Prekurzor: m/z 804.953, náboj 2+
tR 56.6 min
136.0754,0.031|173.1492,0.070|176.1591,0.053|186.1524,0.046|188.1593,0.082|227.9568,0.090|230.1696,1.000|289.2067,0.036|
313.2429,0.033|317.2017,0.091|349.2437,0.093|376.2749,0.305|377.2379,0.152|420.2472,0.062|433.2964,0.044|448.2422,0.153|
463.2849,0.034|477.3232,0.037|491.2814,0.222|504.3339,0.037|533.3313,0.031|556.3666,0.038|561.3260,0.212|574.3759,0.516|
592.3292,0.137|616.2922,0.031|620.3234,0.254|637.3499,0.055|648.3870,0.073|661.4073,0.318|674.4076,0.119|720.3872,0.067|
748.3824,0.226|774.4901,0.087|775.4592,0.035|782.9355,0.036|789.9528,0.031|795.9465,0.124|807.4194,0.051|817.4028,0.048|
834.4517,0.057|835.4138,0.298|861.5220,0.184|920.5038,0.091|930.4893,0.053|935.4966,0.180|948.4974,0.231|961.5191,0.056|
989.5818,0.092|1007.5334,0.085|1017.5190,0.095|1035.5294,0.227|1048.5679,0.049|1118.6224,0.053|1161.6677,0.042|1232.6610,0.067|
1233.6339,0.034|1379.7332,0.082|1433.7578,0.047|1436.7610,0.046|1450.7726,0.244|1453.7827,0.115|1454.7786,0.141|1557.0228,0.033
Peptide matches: {"[TMT6plex]-FNEQSLSPTK[TMT6plex]": "99%"}
Taxon: Drosophila melanogaster; Order not shown by the fragments: none
Fragment annotation:
230.1696  tag ion
349.2437  a1
376.2749  y1
377.2379  b1
463.2849  a2
477.3232  y2
491.2814  b2
556.3666  y3-H2O
574.3759  y3
592.3292  a3
620.3234  b3
661.4073  y4
720.3872  a4
748.3824  b4
774.4901  y5
795.9465  prec-H2O++
807.4194  a5
817.4028  b5-H2O
835.4138  b5
861.5220  y6
920.5038  a6
930.4893  b6-H2O
948.4974  b6
989.5818  y7
1007.5334  a7
1017.5190  b7-H2O
1035.5294  b7
1118.6224  y8
1232.6610  y9
1233.6339  b9

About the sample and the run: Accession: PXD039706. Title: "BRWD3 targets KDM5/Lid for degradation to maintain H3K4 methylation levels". The sample analysed here came from Drosophila melanogaster. Experimental condition: material: embryos; time: 18-24 h after egg laying; extract: anti-HA immunoprecipitation; mixed conditions: BRWD3-HA IP and Oregon-R control IP, 3 replicates each. Proteolytic enzyme: trypsin. Mass spectrometer Orbitrap Fusion, fragmentation HCD.